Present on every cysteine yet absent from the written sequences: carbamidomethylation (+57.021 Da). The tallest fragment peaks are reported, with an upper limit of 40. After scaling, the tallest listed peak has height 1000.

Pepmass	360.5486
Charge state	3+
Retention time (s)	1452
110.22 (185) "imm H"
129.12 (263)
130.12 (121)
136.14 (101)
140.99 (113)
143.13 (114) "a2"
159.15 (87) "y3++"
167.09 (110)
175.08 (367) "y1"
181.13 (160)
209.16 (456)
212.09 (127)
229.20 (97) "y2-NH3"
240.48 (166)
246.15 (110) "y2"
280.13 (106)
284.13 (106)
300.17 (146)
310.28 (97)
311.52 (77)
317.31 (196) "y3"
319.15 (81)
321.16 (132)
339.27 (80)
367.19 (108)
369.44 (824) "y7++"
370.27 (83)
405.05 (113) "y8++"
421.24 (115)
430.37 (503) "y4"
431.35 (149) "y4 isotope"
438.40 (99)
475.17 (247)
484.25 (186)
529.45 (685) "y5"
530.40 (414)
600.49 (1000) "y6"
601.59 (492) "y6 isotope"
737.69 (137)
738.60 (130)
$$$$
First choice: LGTAHAVLAAR - confident
Modified residues: none
Formula: C47H82N16O13
Calculated mass: 1078.6247 Da
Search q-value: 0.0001
Neutral mass: 1078.624 Da
Stretches of unproven order: L1-T3

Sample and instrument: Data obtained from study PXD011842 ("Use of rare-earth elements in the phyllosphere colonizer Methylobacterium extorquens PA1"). Taxon: Methylorubrum extorquens PA1. For digestion, trypsin was used. Mass spectrometer: Orbitrap Fusion. Fragmentation method: HCD. Fragment masses are of low resolution, good to about 0.5 m/z.